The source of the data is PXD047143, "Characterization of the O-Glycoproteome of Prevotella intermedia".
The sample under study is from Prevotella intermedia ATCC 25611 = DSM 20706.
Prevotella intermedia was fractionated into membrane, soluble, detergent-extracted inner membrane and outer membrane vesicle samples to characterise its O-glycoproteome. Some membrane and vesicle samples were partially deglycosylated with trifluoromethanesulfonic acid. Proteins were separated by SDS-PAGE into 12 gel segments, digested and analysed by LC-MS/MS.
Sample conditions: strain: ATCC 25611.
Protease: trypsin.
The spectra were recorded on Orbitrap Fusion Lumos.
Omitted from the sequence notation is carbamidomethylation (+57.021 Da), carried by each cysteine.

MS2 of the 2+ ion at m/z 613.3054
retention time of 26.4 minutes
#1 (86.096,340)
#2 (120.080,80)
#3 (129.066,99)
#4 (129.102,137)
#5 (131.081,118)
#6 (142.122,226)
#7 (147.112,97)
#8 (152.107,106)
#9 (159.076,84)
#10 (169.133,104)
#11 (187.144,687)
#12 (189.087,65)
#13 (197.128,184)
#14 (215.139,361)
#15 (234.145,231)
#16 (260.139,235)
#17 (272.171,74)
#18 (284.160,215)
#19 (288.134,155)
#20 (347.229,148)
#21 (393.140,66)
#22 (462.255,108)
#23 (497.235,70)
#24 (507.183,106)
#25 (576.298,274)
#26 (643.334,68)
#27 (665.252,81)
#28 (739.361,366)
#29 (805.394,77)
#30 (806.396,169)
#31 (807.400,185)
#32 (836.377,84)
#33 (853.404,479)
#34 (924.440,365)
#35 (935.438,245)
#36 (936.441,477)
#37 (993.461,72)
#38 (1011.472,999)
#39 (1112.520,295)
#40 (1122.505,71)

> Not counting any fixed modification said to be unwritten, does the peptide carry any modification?
None to report.

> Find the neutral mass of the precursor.
1224.596 Da = 2 × (m/z − 1.00728).

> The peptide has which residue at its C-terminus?
Residue: lysine (K).

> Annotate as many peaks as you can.
ion	m/z
y(1) +K	147.11
y(2) +S	234.15
y(3) +I	347.23
y(4) +D	462.26
y(5) +N	576.30
y(6) +Y	739.36
y(7) +N	853.40
y(8) +A	924.44
y(9) +S	1011.47
y(10) +T	1112.52
b(2) +LT	215.14
y(1)-H2O	129.10
y(7)-NH3	836.38
y(9)-H2O	993.46
y(9)-H2O++	497.24
b(2)-H2O	197.13
b(3)-H2O	284.16
a(2)	187.14
internal SA-CO	131.08
internal SA	159.08
internal TS	189.09
internal YND	393.14
internal NYND	507.18
imm L/I	86.10

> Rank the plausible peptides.
LTSANYNDISK
Assignment confidence: very high

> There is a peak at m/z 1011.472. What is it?
Peak m/z 1011.472 -> y(9): the last 9 residues (SANYNDISK), charge 1+.

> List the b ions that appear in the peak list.
b2.